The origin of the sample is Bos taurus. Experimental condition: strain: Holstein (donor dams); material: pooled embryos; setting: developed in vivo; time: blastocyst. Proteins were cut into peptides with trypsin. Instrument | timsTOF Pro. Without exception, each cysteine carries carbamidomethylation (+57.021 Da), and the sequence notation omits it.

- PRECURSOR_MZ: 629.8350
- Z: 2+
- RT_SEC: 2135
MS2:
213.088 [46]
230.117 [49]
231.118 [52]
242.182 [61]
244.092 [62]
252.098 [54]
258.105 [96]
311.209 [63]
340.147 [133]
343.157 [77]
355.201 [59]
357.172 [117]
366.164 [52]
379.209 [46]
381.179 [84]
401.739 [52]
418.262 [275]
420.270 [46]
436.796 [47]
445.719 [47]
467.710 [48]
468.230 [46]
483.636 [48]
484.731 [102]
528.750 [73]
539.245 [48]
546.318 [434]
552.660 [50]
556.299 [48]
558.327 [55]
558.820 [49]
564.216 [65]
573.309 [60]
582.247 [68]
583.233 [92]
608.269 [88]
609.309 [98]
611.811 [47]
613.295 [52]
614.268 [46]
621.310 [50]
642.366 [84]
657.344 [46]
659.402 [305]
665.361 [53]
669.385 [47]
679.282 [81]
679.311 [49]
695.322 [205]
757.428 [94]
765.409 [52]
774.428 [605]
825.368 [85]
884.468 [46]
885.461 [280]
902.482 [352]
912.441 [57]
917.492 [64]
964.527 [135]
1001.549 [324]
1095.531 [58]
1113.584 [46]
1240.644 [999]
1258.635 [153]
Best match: QEVQDLQASLK
Chance of being right: 99%
Not ruled out: n/a
PTMs: none | Elemental formula: C53H91N15O20 | Calculated monoisotopic mass: 1257.6565 Da | Bonds covered: 7 of 10 | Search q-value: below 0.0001 | Protein: Early endosome antigen 1 (EEA1, A0AAA9T7M1)
Peak annotations:
ion	m/z
y_7	774.428
y_5	546.318
y_8	902.482
y_9	1001.549
y_6	659.402
y_8-NH3	885.461
y_4	418.262
b_6-H2O	695.322
b_3-NH3	340.147
b_3	357.172
b_2	258.105
b_5-NH3	583.233
int VQD	343.157
b_5-H2O	582.247
int QD	244.092
y_2-H2O	242.182
b_10-NH3	1095.531
b_8	912.441
p-NH3(2+)	621.310
y_7-NH3(2+)	379.209
y_8-H2O	884.468